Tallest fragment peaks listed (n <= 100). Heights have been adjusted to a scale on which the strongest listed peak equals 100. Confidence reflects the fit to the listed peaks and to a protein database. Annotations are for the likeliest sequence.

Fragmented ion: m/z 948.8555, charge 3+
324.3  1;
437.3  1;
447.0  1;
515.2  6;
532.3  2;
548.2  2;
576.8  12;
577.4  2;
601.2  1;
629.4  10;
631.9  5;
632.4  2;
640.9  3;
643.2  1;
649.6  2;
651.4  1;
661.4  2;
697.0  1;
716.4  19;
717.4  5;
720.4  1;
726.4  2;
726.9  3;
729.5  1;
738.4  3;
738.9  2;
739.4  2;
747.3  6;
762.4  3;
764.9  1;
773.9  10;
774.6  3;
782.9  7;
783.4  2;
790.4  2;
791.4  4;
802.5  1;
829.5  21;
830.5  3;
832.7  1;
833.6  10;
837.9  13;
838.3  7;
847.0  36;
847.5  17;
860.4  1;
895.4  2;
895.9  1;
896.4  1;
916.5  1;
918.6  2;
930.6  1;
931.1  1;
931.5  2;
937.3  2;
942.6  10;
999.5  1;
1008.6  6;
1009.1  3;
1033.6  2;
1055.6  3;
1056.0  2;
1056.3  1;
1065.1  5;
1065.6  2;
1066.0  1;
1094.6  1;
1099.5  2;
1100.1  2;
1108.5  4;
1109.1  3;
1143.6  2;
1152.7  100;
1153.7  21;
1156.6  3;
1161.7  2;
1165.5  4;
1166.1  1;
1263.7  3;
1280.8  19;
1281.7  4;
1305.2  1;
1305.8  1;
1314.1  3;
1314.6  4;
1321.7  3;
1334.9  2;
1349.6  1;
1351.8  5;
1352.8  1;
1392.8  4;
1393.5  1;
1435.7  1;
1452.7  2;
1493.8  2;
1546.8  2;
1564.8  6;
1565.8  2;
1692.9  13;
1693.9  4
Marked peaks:
ion	m/z
y5	515.2
y11^2+	576.8
y6	629.4
y12^2+	640.9
y7	716.4
y7 13C	717.4
y14^2+	726.9
b14-H2O^2+	738.4
b14^2+	747.3
b15-H2O^2+	773.9
b15^2+	782.9
y8	829.5
y8 13C	830.5
b8	833.6
b16-H2O^2+	837.9
b16^2+	847.0
b17^2+	895.4
a9	918.6
y9	942.6
b19^2+	1008.6
y10	1055.6
b20^2+	1065.1
b21^2+	1108.5
y11	1152.7
y11 13C	1153.7
b22-H2O^2+	1156.6
b11	1161.7
y12-NH3	1263.7
y12	1280.8
y12 13C	1281.7
b12	1321.7
y13	1351.8
y13 13C	1352.8
b13	1392.8
b14	1493.8
b15	1564.8
b15 13C	1565.8
b16	1692.9
b16 13C	1693.9
Best match: IGLVHLEALSQC[+57.0215]ATAQPIIISNPTVAK
Confidence in the match: 99%
Modifications: carbamidomethylation on C12 | Molecular formula: C126H214N34O38S | Calculated monoisotopic mass: 2843.5579 Da | Precursor mass error: -4.6 ppm | Share of listed intensity explained: 75% | Protein match: Inositol 2-dehydrogenase (AB1Y20_012288, A0AB34K2N9) | Location: 89-115 | Stretches of unproven order: I1-A8, L9-Q11, P23-K27

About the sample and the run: Source species: Prymnesium parvum. Recorded for this sample: strain: 12B1; material: lyophilized cell pellet; extract: tryptic peptides (urea/SDS lysate). Digestion was done with trypsin. MS2 spectra: CID, acquired on Orbitrap Fusion. Fragments were measured at unit resolution, so match them within 0.5 m/z.